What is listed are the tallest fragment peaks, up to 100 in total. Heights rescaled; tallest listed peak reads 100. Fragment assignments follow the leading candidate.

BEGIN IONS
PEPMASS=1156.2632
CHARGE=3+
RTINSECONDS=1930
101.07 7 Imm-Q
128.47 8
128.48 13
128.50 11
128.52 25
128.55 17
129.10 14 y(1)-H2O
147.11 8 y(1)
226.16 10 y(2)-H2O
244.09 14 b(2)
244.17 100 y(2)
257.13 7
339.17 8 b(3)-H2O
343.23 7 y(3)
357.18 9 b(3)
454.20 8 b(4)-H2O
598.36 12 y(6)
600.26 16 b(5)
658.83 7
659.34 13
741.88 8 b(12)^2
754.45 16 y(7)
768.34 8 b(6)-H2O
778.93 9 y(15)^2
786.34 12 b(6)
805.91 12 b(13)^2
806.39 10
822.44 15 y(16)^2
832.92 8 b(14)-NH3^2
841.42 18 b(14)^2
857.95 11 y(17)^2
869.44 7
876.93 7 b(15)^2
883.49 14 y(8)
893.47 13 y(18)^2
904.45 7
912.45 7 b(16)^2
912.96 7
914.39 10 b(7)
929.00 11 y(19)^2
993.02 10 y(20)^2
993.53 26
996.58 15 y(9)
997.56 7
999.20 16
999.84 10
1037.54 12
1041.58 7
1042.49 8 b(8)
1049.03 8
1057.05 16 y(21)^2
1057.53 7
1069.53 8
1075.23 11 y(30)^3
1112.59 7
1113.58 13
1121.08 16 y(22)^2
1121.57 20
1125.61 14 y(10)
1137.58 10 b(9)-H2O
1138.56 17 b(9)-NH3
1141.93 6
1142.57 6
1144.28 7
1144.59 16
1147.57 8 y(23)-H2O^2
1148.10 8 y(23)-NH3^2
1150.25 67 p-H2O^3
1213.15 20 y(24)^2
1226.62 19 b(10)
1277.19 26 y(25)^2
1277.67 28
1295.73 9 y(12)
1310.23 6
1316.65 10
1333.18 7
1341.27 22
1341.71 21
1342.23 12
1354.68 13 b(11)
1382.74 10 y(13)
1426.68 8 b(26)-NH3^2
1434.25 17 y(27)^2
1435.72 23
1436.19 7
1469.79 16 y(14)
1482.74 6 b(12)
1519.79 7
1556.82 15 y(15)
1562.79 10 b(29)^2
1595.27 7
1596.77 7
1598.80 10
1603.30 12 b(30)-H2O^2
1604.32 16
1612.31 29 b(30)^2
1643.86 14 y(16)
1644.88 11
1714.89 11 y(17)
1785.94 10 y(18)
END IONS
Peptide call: ENLDQWQKLAQQQAAASSSSGLELERPASVPK
Match probability: 99%
Close rivals: none found
Chemical formula: C148H240N44O52 | Theoretical neutral mass: 3465.7488 Da | Precursor error: +5.5 ppm | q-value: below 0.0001 | From protein: Tetratricopeptide TPR_2 repeat protein (Amuc_1943, B2UNP0) | Residues whose order the peaks leave open: E1-N2, D4-Q5, L9-A10, G21-L22, P27-S29

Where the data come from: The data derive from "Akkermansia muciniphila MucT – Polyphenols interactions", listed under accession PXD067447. Organism(s): Akkermansia muciniphila ATCC BAA-835. Recorded for this sample: strain: MucT (ATCC BAA-835); material: cells; medium: basal medium; treatment: vehicle control; time: 12 h. Peptides were generated by digestion with trypsin. Fragmentation: HCD; instrument: Orbitrap Exploris 480.